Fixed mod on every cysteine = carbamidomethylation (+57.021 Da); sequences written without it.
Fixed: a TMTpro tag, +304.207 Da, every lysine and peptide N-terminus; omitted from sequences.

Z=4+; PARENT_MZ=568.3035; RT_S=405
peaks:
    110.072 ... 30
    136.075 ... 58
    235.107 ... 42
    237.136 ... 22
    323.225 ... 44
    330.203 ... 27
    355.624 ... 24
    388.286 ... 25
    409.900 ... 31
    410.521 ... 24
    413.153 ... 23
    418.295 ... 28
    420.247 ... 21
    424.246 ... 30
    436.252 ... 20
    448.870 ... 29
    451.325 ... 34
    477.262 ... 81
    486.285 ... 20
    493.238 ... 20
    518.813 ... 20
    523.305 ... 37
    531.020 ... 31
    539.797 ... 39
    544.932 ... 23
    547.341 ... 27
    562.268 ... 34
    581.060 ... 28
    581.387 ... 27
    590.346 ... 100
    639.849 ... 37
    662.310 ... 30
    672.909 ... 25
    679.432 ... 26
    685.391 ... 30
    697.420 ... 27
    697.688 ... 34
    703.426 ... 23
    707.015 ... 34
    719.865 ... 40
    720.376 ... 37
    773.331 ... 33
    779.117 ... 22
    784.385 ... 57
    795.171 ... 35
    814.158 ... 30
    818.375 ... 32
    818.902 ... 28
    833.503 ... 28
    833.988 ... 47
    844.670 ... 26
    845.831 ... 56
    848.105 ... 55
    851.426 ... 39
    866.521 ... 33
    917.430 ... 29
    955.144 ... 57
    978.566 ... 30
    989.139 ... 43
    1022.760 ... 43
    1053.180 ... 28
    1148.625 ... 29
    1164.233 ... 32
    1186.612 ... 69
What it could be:
  GDLLECADDRADLAK 99%
Modifications: only the fixed ones | Mass error: -0.9 ppm | Bond coverage: 7 of 14 | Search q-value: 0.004 | Peptide ends: one end was not made by the enzyme | Order taken from the database: G1-D2, A7-D12, L13-A14
Ion assignments: y1 (451.325); b2 (477.262); b3 (590.346); y9 2+ (639.849); b4 (703.426); y10 2+ (719.865); y11 2+ (784.385); b12 2+ (818.375)

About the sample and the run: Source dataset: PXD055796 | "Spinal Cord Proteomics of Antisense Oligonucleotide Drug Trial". Organism of origin: Homo sapiens. The sample: run type: fraction series; material: spinal cord tissue; extract: high-pH reversed-phase peptide fraction; fraction: 54. Proteins were proteolysed with trypsin. Acquisition details: instrument Orbitrap Astral, fragmentation HCD.